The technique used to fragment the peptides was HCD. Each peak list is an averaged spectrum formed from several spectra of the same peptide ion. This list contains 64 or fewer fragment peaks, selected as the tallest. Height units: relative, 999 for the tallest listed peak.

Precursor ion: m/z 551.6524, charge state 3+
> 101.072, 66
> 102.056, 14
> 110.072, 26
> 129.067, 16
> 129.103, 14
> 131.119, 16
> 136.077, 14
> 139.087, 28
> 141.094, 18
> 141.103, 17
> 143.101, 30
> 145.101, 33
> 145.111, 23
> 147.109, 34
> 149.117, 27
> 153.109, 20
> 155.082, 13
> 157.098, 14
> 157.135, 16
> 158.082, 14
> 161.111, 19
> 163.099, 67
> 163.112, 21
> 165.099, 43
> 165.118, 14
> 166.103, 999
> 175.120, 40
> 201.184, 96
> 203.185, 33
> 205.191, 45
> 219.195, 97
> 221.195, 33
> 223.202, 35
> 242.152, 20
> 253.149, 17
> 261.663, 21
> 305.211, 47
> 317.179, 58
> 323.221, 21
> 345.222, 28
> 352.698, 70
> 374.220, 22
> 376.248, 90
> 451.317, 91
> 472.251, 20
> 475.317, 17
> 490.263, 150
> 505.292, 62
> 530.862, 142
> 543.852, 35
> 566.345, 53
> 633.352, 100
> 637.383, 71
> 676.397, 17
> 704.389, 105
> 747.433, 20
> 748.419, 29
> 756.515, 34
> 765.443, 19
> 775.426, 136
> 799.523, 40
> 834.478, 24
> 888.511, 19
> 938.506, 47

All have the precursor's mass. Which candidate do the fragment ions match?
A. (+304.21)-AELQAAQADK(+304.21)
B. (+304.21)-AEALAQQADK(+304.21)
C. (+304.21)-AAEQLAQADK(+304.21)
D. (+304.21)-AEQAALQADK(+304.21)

(+304.21)-AEQAALQADK(+304.21), choice D. Per candidate, the matched b and y ions number 7 for A, 7 for B, 7 for C and 10 for D.

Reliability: 99%
Fragment matches:
  451.317 y1
  566.345 y2
  637.383 y3
  765.443 y4
  376.248 b1
  505.292 b2
  633.352 b3
  704.389 b4
  775.426 b5
  888.511 b6
  747.433 y4-H2O
  748.419 y4-NH3
  374.220 y4-H2O^2
  676.397 a4
  101.072 imm Q
  102.056 imm E
  305.211 intact tag